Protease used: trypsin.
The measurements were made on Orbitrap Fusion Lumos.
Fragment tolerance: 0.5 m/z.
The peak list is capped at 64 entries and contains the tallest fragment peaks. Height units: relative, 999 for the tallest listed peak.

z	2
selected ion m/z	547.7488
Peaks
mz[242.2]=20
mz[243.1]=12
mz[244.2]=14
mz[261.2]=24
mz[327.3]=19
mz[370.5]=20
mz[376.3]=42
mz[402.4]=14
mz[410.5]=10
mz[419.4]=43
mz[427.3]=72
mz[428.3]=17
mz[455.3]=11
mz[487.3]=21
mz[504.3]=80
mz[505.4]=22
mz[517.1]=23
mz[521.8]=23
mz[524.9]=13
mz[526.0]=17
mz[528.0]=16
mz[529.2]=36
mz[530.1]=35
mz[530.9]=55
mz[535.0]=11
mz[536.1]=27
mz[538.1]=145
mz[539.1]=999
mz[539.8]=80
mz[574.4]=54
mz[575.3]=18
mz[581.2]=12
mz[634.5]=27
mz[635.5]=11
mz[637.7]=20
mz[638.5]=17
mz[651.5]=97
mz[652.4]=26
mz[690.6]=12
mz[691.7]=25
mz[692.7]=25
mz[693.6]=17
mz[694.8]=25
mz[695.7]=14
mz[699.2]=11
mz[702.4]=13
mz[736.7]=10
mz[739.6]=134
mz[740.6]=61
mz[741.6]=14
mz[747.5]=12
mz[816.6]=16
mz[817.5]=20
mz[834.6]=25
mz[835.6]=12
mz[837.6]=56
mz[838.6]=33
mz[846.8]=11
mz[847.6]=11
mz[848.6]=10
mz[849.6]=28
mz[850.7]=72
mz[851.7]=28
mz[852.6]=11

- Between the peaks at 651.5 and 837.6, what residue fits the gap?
  Measured gap 186.1 versus residue mass 186.1: a match to tryptophan (W).

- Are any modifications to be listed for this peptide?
  No modifications to list.

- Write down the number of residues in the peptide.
  It has 8 residues.

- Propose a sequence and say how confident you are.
  QEWFQDNK
Conf.: 99%

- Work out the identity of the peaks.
  261.2: y2
376.3: y3
504.3: y4
651.5: y5
837.6: y6
834.6: b6
487.3: y4-NH3
634.5: y5-NH3
427.3: b3-NH3
574.4: b4-NH3
817.5: b6-NH3
539.1: prec-H2O++
428.3: b3-NH3 13C
505.4: y4 13C
575.3: b4-NH3 13C
635.5: y5-NH3 13C
652.4: y5 13C
835.6: b6 13C
838.6: y6 13C

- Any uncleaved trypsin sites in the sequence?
  Count: 0.

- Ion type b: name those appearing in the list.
  b6.